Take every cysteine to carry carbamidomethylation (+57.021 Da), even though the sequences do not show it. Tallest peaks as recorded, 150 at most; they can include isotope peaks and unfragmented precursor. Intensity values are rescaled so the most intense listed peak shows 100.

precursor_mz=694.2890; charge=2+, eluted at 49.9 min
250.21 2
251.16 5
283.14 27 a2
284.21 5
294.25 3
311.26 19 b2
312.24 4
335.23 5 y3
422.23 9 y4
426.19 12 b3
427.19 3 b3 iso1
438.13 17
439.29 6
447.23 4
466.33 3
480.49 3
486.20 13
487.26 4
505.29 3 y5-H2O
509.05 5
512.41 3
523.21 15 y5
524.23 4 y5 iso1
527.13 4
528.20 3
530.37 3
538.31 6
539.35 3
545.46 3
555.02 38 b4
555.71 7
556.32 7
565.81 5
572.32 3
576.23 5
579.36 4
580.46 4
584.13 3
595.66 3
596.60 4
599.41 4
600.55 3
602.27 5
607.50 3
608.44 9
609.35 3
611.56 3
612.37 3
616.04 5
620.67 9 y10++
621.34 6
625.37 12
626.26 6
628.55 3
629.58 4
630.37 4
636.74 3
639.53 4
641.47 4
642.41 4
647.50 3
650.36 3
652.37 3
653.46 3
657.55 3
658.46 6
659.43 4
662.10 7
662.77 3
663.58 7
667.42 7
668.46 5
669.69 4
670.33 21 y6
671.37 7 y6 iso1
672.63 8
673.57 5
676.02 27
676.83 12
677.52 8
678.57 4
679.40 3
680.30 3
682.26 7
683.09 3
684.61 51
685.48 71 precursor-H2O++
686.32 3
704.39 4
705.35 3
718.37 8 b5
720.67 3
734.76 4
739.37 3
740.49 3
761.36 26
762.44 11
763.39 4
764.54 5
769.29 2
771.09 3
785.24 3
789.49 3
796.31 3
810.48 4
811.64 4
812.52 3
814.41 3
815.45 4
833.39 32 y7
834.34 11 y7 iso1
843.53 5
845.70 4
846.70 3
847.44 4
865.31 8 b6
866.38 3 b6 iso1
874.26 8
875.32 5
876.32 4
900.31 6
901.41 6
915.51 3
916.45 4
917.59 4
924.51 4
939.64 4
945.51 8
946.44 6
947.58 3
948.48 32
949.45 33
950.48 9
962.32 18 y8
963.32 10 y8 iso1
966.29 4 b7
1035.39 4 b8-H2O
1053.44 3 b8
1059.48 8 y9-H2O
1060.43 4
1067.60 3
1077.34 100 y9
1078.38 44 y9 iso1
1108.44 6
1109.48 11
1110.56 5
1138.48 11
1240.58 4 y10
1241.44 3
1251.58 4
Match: FYDEYM[Oxidation]TSTSK 99%
Mods: oxidation on M6
Molecular formula: C61H86N12O23S
Theoretical neutral mass: 1386.5649 Da
Intensity explained: 41%
Bonds covered: 8 of 10
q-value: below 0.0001
Observed mass: 1386.563 Da

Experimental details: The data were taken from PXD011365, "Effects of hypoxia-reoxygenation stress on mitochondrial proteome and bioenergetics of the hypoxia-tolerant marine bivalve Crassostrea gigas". Sample: Magallana gigas. Sample details: material: gill mitochondria; extract: phosphoprotein-enriched mitochondrial proteins. Proteolytic enzyme: trypsin. Fragmentation was done with CID. MS2 resolution: low (0.5 m/z tolerance).